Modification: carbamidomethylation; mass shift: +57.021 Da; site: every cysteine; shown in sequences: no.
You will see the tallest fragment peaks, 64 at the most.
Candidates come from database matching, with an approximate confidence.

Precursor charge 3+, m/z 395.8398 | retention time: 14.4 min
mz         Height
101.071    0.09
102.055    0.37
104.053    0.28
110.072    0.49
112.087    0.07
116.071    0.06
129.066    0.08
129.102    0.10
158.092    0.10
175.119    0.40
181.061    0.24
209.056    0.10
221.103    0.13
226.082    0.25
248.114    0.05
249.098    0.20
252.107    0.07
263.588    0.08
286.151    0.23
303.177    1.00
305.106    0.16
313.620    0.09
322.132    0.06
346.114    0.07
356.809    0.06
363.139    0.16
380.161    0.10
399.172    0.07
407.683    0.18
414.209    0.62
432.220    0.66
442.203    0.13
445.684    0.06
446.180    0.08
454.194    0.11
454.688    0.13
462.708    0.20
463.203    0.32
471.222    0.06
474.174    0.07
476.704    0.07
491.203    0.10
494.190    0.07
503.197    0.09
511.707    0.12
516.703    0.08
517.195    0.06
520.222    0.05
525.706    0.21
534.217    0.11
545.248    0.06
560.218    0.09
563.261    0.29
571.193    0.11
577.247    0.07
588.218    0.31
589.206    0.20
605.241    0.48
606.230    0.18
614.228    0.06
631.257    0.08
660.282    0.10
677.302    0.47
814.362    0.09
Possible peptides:
1. ENQHNMEQR - very high, 99%
Modifications: none | Matched intensity: 64% | Bond coverage: 6 of 8 | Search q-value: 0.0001 | Order not shown by the fragments: E1-Q3
Interpreted peaks: y1 175.119, y2 303.177, y3 432.220, y4 563.261, y5 677.302, y6 814.362, y6^2 407.683, y1-17 158.092, y2-17 286.151, y3-18 414.209, y4-18 545.248, y5-17 660.282, y6-17^2 399.172, y7-18^2 462.708, y7-17^2 463.203, y8-17^2 520.222, b2-18 226.082, b4-18 491.203, b5-18 605.241, b5-17 606.230, a1 102.055, internal-HN 252.107, imm Q 101.071, imm M 104.053, imm H 110.072, imm R-17 112.087

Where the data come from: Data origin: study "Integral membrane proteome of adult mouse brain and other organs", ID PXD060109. This one is from Mus musculus. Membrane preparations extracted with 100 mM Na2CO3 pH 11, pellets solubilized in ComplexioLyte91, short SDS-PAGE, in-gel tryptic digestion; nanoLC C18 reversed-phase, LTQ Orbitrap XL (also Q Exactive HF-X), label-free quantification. Recorded for this sample: genotype: wild type; material: lung; extract: integral membrane fraction (carbonate-extracted); time: adult. The digestion used trypsin.